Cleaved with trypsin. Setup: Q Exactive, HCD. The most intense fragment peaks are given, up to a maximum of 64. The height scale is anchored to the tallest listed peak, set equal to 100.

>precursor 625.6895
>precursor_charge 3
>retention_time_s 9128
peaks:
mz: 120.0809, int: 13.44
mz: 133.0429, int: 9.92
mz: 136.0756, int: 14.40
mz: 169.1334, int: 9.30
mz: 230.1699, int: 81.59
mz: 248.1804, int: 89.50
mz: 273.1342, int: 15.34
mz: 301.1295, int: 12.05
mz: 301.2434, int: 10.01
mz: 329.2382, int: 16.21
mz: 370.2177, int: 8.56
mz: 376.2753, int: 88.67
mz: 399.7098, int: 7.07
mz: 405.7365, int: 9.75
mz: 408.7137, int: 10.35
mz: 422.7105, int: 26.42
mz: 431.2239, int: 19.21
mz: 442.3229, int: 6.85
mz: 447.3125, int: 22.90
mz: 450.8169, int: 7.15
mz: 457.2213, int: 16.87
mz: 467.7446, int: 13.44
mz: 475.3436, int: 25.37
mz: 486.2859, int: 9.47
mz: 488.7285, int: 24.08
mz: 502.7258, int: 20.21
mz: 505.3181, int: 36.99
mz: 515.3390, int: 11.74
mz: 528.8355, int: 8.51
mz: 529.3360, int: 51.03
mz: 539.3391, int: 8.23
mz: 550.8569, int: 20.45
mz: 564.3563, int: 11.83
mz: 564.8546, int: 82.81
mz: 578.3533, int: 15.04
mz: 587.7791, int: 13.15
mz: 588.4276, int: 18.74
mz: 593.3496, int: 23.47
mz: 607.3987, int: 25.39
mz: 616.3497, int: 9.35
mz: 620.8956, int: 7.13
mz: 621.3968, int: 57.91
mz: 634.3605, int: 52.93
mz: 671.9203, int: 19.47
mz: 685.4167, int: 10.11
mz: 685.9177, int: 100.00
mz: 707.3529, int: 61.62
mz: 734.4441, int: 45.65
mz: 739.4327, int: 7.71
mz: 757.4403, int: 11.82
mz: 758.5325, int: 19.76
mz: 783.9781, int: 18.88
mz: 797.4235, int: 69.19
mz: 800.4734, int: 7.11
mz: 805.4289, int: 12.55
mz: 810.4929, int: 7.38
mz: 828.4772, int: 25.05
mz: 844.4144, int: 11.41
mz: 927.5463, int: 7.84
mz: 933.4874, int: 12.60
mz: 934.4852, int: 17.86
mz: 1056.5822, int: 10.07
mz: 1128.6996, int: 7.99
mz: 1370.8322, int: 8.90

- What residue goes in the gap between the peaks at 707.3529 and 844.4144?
  The spacing comes out at 137.0615. That corresponds to histidine (H), residue mass 137.0589.

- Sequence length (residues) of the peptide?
  Residues: 12.

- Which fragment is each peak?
  - F immonium, 120.0809
- C(cam) immonium, 133.0429
- cleaved tag, 230.1699
- y1, 376.2753
- b5 2+, 422.7105
- y2, 475.3436
- b6 2+, 502.7258
- b8 2+, 587.7791
- y3, 588.4276
- b4, 707.3529
- y5, 758.5325
- b5, 844.4144

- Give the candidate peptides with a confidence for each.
  1. (+229.16)-NTFDHC(+57.02)LGLLVK(+229.16) (secure)